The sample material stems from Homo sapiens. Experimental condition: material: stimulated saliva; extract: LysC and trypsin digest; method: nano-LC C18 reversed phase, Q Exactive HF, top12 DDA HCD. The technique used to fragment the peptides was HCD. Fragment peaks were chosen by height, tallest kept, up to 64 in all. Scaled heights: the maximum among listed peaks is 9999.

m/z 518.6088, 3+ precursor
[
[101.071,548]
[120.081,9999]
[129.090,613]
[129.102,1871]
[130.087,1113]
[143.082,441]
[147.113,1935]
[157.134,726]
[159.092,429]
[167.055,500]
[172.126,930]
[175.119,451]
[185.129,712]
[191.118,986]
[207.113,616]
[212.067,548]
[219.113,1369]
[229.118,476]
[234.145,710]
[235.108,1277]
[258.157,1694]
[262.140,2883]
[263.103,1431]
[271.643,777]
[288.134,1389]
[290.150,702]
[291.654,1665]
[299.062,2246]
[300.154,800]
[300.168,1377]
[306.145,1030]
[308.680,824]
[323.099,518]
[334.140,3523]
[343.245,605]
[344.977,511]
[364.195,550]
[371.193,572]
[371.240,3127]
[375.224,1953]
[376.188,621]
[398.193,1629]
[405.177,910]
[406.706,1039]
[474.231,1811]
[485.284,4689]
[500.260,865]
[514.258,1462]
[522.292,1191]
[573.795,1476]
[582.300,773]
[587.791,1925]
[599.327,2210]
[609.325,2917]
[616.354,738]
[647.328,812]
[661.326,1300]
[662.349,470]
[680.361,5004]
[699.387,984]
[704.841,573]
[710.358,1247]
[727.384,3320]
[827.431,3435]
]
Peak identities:
147.113	y1 +K
262.140	y2 +D
375.224	y3 +I
522.292	y4 +F
609.325	y5 +S
680.361	y6 +A
827.431	y7 +F
258.157	b2 +RT
371.240	b3 +L
485.284	b4 +N
599.327	b5 +N
300.168	b5++
727.384	b6 +Q
364.195	b6++
129.102	y1-H2O
130.087	y1-NH3
662.349	y6-H2O
582.300	b5-NH3
291.654	b5-NH3++
710.358	b6-NH3
343.245	a3
699.387	a6
191.118	internal FA-CO
207.113	internal SF-CO
219.113	internal FA
229.118	internal ID
235.108	internal SF
288.134	internal FAS-H2O
306.145	internal FAS
376.188	internal FID
101.071	Q immonium
120.081	F immonium
Proposed peptide: RTLNNQFASFIDK
Confidence in the match: 99%
Modifications: none
Elemental formula: C69H108N20O21
Error: +3.1 ppm
Explained intensity: 66%
Bond coverage: 11 of 12
Protein match: Keratin, type II cytoskeletal 78 (KRT78, Q8N1N4)
Residues whose order the peaks leave open: R1-T2